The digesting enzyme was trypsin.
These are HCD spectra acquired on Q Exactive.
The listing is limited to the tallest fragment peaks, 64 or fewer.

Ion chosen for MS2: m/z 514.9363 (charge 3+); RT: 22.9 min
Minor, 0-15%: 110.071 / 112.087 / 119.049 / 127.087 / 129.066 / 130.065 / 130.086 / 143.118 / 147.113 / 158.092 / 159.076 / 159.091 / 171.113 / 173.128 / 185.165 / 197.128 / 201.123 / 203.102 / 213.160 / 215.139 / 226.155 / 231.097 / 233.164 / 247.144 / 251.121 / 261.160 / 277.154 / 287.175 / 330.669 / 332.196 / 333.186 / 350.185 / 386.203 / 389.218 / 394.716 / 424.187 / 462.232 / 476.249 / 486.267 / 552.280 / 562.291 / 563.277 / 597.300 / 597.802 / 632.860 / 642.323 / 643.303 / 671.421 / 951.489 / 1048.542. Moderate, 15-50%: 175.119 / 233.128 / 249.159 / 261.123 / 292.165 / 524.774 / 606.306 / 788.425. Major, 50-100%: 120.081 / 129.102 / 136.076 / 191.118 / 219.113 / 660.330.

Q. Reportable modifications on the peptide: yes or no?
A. No, nothing to report.

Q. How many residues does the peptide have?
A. Number of residues: 13.

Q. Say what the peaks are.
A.
ion	m/z
imm R-NH3	112.087
imm F	120.081
imm Y	136.076
y_1-NH3	158.092
internal SA	159.076
y_1	175.119
a_2	191.118
internal TE-CO	203.102
b_2	219.113
internal KP	226.155
internal TE	231.097
internal YP-CO	233.128
internal FI-CO	233.164
internal IY-CO	249.159
internal YP	261.123
internal FI	261.160
internal IY	277.154
internal YK	292.165
y_6 2+	330.669
b_3	332.196
y_3	333.186
y_7-NH3 2+	386.203
internal PYK	389.218
y_7 2+	394.716
internal YPY	424.187
y_4	462.232
y_8 2+	476.249
internal PYKP	486.267
y_9 2+	524.774
internal YPYK	552.280
y_5	563.277
b_10-NH3 2+	597.300
b_10-NH3 2+ iso1	597.802
y_10 2+	606.306
y_6-H2O	642.323
y_6-NH3	643.303
y_6	660.330
y_7	788.425
y_8	951.489
y_9	1048.542

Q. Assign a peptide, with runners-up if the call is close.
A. AFIYPYKPTESAR (0.99)

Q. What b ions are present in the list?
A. b2 and b3.

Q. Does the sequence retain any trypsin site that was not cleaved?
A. None.